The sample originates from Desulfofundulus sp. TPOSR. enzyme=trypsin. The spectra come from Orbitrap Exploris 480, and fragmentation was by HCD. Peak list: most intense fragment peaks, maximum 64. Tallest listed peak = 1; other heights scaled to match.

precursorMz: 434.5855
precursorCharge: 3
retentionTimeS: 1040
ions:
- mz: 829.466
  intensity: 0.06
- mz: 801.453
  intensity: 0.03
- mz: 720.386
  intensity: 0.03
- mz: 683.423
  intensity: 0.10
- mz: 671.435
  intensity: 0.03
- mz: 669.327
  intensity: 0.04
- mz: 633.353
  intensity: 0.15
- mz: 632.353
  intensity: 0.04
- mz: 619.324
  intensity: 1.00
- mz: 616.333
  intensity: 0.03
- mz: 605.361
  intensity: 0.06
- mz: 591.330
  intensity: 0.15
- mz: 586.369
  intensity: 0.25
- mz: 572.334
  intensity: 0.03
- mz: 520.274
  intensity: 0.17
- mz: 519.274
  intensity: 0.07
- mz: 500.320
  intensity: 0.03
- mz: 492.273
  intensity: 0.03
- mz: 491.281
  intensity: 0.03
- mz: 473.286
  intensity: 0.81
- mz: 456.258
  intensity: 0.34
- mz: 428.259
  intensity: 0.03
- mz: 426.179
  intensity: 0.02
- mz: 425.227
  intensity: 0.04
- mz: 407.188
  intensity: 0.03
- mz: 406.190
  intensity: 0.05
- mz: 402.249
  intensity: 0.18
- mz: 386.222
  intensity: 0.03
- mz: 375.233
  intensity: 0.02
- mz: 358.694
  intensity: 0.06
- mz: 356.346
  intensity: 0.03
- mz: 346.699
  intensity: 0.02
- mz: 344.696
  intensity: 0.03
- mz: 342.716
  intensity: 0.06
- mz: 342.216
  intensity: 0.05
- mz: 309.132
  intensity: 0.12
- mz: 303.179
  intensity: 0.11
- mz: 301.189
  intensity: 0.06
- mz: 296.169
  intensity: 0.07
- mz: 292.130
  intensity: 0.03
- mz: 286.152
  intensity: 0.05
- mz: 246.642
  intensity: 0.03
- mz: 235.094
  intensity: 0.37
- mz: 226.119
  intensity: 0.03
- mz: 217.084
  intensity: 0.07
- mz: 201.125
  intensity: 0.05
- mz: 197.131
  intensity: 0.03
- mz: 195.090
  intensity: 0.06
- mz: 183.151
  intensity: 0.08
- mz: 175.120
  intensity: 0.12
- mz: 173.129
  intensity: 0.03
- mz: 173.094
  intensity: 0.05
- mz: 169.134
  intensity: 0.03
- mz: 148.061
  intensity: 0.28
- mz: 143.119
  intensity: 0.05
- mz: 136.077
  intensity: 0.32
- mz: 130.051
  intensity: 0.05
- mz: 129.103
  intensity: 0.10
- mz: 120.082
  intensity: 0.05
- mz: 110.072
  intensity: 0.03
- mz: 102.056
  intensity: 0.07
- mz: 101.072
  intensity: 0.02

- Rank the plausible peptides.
  VRAEYPLAVQR [99%]

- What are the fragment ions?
  101.072,Imm-Q
102.056,Imm-E
120.082,b(2)-NH3++
136.077,Imm-Y
175.120,y(1)+
286.152,y(2)-NH3+
303.179,y(2)+
342.216,y(6)++
358.694,b(6)++
402.249,y(3)+
456.258,b(4)+
473.286,y(4)+
491.281,b(9)-H2O++
586.369,y(5)+
591.330,a(5)+
619.324,b(5)+
683.423,y(6)+
829.466,b(7)+

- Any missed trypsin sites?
  Number missed: 1, directly after R2.

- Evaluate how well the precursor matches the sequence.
  The calculated m/z equals 434.5823; accordingly, the error equals +7.3 ppm.